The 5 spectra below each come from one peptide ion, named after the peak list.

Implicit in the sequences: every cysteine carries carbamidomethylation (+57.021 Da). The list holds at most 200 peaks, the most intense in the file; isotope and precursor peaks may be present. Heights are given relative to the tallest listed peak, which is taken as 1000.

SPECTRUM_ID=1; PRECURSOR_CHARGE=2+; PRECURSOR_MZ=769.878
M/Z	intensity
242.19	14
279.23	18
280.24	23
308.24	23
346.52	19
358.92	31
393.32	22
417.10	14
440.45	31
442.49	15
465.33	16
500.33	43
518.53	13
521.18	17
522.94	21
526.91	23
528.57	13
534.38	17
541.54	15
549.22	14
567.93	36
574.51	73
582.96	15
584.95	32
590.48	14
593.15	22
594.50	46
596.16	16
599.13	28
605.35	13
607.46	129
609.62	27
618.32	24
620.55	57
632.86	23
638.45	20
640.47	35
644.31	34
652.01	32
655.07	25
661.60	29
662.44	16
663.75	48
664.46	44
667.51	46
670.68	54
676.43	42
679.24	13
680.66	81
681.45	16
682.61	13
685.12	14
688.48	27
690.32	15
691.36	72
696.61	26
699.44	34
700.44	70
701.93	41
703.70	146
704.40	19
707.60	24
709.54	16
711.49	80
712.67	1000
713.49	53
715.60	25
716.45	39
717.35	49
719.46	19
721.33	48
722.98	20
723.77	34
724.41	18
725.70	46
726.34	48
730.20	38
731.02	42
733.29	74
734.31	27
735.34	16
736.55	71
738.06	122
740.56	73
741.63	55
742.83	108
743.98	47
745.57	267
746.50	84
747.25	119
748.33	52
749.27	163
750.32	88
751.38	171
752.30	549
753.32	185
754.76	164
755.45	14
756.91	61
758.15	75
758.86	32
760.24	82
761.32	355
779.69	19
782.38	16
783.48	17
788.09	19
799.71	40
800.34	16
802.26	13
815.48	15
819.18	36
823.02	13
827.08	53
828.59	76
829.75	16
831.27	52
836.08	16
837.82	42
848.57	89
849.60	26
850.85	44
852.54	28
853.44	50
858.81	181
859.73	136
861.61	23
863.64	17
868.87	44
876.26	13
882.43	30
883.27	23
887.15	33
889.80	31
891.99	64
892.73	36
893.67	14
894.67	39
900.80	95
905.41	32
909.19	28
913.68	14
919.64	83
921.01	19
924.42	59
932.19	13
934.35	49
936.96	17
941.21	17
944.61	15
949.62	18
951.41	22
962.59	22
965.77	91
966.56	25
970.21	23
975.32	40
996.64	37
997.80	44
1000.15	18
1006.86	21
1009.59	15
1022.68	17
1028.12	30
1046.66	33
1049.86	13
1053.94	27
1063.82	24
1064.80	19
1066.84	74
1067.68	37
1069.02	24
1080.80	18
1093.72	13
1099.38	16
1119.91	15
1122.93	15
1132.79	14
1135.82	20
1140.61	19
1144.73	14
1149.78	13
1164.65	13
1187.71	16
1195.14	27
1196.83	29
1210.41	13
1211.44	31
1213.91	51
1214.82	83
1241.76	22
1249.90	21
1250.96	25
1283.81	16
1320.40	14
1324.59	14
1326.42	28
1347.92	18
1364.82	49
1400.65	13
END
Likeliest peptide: DPIFFAHHGNIDR
Match probability: 99%
Could also be: none found
Modifications: none; Calculated mass: 1537.7426 Da; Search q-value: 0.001
Explained peaks: 712.67 (y12^2), 761.32 (prec-H2O^2), 703.70 (y12-H2O^2), 607.46 (y10^2), 965.77 (b8), 848.57 (y7), 919.64 (y8), 711.49 (y6), 828.59 (b7), 574.51 (y5), 691.36 (b6), 620.55 (b5), 1364.82 (b12), 849.60 (y7 isotope), 308.24 (b3-H2O), 1249.90 (b11), 829.75 (b7 isotope)

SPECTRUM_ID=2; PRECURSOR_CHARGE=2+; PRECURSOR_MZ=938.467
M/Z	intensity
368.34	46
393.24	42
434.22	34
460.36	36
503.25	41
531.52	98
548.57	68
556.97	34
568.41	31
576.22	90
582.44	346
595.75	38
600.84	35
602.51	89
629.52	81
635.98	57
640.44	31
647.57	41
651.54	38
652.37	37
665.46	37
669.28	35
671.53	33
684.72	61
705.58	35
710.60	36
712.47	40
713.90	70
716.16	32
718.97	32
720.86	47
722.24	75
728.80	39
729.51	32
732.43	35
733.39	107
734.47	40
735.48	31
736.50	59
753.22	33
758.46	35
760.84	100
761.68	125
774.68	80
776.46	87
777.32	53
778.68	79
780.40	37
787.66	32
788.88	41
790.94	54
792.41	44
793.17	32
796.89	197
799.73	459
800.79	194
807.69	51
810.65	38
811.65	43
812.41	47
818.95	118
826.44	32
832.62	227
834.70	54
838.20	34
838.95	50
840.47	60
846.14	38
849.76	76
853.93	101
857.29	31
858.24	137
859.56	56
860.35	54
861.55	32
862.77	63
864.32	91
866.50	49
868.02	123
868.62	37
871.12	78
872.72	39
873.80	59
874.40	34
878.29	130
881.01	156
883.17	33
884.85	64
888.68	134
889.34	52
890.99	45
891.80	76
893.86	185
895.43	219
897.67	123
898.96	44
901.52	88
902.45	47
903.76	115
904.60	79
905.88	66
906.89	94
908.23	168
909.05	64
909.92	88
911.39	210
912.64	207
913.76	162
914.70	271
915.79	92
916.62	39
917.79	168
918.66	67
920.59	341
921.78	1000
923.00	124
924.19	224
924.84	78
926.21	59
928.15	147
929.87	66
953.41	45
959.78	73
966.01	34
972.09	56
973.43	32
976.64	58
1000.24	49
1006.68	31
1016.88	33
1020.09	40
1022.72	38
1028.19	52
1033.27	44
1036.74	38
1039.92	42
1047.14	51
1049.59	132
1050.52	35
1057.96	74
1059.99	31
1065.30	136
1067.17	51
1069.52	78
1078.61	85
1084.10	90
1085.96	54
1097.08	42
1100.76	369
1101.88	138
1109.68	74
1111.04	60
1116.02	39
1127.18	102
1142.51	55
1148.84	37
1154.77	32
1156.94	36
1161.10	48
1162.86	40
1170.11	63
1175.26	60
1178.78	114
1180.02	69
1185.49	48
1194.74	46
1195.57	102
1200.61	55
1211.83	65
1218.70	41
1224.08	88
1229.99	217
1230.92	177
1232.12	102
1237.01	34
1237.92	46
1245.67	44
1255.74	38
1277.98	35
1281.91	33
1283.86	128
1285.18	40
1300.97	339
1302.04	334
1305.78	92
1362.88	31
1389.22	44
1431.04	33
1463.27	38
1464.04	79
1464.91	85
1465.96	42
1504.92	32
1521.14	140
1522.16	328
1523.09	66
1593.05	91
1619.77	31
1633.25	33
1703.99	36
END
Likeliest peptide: AAAAAGYAEWDAELNKPK
Match probability: 90%
Could also be: none found
Modifications: none; Calculated mass: 1874.9163 Da; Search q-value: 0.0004
Explained peaks: 799.73 (y7), 1100.76 (y9), 1300.97 (y11), 1302.04 (y11 isotope), 914.70 (y8), 1229.99 (y10), 796.89 (y14^2), 800.79 (y7 isotope), 1230.92 (y10 isotope), 1521.14 (y13), 1101.88 (y9 isotope), 1283.86 (y11-NH3), 897.67 (y8-NH3), 915.79 (y8 isotope), 776.46 (b9), 1464.91 (y12 isotope), 629.52 (b8-H2O), 1464.04 (y12), 548.57 (a7), 1211.83 (y10-H2O), 777.32 (b9 isotope), 647.57 (b8), 728.80 (y6), 1148.84 (b12), 1504.92 (b15)

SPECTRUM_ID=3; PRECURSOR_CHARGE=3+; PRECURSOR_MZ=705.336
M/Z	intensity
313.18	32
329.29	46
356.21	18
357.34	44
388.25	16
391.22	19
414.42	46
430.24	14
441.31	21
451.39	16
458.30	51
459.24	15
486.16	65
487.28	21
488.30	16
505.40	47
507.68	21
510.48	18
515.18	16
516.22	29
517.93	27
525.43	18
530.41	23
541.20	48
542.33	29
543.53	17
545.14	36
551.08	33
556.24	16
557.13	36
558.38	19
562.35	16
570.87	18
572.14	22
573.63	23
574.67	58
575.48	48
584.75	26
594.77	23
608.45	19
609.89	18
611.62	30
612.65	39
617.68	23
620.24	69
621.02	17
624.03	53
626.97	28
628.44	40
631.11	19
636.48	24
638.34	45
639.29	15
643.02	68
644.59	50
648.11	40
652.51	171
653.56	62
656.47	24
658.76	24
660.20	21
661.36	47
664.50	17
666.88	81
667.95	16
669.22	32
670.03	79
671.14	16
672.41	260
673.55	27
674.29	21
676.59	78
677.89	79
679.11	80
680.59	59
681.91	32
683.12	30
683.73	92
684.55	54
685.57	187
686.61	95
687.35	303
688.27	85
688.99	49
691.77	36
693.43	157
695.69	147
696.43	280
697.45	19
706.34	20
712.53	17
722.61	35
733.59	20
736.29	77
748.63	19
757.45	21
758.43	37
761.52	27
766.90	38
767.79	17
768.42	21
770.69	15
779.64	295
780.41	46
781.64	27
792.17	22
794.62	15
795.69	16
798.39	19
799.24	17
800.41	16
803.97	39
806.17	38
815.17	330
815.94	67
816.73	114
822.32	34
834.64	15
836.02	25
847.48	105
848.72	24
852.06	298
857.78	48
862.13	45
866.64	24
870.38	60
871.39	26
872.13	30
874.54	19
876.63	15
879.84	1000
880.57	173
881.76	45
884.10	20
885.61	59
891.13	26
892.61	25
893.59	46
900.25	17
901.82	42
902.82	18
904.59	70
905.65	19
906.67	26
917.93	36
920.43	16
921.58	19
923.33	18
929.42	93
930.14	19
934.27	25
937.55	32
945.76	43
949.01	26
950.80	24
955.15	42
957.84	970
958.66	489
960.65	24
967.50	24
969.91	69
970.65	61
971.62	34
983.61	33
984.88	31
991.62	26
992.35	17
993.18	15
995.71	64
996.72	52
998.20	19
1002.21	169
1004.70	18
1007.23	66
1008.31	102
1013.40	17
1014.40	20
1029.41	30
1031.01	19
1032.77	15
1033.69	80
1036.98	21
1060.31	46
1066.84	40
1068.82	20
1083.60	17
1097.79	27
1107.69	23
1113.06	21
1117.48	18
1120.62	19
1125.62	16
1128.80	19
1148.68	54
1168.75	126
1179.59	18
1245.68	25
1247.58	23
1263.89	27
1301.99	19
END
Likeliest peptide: VTGVEASAWNEPVHEGFER
Match probability: 98%
Could also be: none found
Modifications: none; Calculated mass: 2112.9865 Da; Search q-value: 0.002
Explained peaks: 879.84 (y15^2), 957.84 (y17^2), 815.17 (y14^2), 687.35 (a8), 779.64 (y13^2), 672.41 (y18^3), 1008.31 (y18^2), 929.42 (y16^2)

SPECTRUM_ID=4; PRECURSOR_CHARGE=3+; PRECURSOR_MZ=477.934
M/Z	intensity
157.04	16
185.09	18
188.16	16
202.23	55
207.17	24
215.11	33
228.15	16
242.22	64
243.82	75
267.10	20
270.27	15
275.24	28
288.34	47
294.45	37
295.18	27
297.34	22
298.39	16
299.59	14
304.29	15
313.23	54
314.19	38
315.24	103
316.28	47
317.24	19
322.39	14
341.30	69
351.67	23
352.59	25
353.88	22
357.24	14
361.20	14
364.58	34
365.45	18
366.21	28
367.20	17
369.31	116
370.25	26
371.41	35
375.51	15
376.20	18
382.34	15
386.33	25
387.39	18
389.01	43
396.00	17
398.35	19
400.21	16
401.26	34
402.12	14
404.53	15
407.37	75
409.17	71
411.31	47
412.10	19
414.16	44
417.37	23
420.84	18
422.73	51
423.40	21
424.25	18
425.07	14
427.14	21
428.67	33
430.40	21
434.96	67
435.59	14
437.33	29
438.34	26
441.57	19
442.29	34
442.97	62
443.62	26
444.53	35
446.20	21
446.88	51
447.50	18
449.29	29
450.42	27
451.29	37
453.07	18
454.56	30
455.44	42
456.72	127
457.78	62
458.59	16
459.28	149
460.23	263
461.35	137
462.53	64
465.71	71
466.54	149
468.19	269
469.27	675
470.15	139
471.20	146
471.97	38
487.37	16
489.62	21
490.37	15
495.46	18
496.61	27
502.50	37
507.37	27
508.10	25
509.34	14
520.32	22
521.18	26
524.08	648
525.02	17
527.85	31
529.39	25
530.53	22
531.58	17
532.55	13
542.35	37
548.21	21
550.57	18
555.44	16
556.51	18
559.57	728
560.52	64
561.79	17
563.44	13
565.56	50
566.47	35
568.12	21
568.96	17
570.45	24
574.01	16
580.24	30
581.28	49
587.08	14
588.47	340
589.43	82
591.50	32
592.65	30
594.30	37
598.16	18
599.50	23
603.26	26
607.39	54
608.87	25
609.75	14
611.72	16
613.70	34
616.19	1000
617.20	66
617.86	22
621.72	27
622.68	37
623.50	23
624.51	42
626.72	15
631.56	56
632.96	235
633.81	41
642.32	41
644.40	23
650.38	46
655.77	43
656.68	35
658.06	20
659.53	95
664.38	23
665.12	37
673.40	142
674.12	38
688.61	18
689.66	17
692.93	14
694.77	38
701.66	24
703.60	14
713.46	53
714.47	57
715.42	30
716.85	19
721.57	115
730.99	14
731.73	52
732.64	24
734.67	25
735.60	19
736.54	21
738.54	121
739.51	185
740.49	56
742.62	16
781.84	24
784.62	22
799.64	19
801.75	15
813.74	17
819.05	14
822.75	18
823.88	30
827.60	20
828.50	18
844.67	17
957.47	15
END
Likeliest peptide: SNLAVM[Oxidation]VIPTDKK
Match probability: 95%
Could also be: none found
Modifications: oxidation on M6; Calculated mass: 1430.7803 Da; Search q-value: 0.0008
Explained peaks: 616.19 (y11^2), 559.57 (y10^2), 524.08 (y9^2), 588.47 (y5), 468.19 (b5-NH3), 471.20 (b9^2), 369.31 (b4-NH3), 315.24 (b3), 589.43 (y5 isotope), 275.24 (y2), 370.25 (b4-NH3 isotope)

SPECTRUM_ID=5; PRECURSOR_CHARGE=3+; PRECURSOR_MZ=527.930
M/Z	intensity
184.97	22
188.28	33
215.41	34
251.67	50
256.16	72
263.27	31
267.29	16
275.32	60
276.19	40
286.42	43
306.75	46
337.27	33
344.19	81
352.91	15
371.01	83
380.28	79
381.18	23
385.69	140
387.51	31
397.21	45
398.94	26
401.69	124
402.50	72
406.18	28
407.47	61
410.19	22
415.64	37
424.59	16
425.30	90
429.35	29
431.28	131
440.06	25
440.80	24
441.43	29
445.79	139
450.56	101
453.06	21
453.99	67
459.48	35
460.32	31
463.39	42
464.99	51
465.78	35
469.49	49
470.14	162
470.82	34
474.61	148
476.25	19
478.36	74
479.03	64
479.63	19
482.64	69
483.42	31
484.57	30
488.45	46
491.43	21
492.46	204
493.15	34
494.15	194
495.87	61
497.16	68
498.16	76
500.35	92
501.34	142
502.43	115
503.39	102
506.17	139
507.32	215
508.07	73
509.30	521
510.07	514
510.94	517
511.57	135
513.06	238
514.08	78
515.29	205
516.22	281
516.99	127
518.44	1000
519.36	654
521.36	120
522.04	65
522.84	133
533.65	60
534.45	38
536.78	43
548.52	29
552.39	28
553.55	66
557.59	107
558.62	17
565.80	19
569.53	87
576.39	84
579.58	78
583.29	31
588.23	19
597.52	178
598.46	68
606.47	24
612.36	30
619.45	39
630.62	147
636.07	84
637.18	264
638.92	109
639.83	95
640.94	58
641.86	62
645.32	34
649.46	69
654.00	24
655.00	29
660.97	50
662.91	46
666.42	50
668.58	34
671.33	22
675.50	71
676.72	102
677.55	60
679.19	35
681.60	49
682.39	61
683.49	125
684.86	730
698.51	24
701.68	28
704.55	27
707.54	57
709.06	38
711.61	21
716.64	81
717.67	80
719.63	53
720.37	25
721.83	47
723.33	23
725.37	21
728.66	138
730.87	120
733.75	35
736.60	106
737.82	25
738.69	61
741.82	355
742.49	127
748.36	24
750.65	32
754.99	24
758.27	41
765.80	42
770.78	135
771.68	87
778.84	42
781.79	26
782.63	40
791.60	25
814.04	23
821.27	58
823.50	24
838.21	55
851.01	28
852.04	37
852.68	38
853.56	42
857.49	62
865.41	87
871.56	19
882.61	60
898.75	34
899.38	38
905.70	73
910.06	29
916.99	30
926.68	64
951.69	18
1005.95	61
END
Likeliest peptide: VDSSEAQEPEIIHK
Match probability: 99%
Could also be: none found
Modifications: none; Calculated mass: 1580.7682 Da; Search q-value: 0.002
Explained peaks: 518.44 (b5), 741.82 (y13^2), 597.52 (y10^2), 736.60 (y6), 865.41 (y7), 397.21 (y3)

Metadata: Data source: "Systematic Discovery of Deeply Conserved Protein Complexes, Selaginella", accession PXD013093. The sample comes from Selaginella moellendorffii. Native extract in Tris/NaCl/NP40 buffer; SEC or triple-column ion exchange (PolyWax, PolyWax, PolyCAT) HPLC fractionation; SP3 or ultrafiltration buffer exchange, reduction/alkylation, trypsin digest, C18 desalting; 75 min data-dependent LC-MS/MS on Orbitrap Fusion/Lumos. Digestion enzyme: trypsin. Instrument: Orbitrap Fusion Lumos. MS2 resolution: low (0.5 m/z tolerance).